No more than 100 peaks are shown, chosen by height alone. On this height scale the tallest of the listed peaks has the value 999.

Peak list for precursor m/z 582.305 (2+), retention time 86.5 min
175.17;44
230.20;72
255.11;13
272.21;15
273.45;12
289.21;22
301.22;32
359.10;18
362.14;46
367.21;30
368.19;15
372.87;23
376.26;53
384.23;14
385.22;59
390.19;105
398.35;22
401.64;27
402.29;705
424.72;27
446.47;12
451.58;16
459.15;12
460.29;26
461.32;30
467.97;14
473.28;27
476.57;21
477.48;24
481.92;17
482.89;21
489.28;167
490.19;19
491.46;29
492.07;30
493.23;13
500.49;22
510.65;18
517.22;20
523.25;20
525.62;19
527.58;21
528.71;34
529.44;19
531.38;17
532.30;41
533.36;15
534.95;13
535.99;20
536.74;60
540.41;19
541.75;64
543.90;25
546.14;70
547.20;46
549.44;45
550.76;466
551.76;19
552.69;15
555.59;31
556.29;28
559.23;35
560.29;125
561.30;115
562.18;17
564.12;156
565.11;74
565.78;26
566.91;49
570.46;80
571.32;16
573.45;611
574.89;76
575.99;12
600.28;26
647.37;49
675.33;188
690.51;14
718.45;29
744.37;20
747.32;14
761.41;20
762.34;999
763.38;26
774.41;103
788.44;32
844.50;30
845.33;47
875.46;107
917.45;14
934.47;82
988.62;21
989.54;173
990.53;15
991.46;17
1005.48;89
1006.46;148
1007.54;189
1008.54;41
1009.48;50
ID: (+229.16)-C(+57.02)VGTDLNR - 99%
PTMs: a TMT 6/10/11-plex tag on the N-terminus and carbamidomethylation on C1
Elemental formula: C44[13C]4H83N14[15N]O16S
Share of listed intensity explained: 50%
Bond coverage: 6 of 7
Species: Rattus norvegicus
Measured neutral mass: 1162.595 Da
Order taken from the database: G3-T4
Peak annotations: y1 (175.17); y2 (289.21); a1 (362.14); y3-NH3 (385.22); b1 (390.19); y3 (402.29); a2 (461.32); b2 (489.28); b2 isotope (490.19); prec-H2O++ (573.45); y5-H2O (600.28); b4 (647.37); y6 (675.33); b5 (762.34); b5 isotope (763.38); y7 (774.41); b6 (875.46); b7 (989.54); b7 isotope (990.53)

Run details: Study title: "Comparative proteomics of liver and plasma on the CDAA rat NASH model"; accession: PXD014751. Sample from Rattus norvegicus. Sample conditions: strain: Han Wistar (RjHan:WI); time: 12 weeks on diet; diet: CDAA and CSAA animals mixed in one TMT plex. The digestion used trypsin. MS/MS on Orbitrap Fusion Lumos, fragmentation by CID. Low-resolution MS/MS; allow 0.5 m/z on fragment masses.